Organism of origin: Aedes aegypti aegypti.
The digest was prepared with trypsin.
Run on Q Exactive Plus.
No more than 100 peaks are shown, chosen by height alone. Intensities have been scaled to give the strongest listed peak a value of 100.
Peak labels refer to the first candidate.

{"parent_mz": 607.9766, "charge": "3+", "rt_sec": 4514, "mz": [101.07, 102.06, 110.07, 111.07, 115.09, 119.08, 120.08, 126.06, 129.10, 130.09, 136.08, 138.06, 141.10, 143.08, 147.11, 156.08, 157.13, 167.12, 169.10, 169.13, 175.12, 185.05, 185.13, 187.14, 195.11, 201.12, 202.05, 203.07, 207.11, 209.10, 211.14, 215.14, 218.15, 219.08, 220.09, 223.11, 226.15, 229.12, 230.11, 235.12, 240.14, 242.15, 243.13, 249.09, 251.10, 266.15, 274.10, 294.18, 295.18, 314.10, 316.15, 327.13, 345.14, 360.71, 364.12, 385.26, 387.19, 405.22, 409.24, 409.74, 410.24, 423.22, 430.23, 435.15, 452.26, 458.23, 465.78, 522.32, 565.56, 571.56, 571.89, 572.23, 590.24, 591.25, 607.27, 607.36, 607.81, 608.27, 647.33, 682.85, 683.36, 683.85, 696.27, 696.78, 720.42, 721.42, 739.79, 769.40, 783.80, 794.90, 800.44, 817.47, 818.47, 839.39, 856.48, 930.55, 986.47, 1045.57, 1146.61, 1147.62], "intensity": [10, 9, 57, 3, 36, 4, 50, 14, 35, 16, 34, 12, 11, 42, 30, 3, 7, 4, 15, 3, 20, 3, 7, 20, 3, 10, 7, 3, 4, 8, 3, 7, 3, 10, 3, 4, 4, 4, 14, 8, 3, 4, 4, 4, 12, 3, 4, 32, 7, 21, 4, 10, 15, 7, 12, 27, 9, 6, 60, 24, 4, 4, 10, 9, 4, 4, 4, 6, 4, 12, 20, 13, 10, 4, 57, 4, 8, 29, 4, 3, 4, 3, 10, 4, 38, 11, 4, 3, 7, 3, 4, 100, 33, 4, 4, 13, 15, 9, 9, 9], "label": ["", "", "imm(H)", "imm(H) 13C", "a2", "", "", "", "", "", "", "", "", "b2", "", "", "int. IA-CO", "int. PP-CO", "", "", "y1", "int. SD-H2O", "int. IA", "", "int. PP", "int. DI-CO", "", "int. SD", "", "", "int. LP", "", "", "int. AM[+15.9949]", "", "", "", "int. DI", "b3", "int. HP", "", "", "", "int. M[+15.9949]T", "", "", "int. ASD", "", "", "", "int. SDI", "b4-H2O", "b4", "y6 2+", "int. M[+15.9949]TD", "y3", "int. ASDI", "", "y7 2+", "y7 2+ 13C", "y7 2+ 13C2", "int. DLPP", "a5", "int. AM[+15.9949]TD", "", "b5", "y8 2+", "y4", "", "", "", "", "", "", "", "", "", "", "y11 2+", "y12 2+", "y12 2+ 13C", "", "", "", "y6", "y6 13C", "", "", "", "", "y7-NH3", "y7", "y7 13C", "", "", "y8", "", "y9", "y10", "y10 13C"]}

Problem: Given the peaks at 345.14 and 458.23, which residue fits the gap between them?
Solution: The difference is 113.09, which corresponds to leucine or isoleucine (L/I), residue mass 113.08.

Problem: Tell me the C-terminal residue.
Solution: It is arginine (R).

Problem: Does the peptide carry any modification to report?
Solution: Yes. On the peptide: oxidation on M7.

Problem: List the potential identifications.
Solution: AASDIAM[+15.9949]TDLPPTHPIR
Est. probability: 0.99

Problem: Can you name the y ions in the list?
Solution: y1, y3, y4, y6, y7, y8, y9, y10, y11 and y12.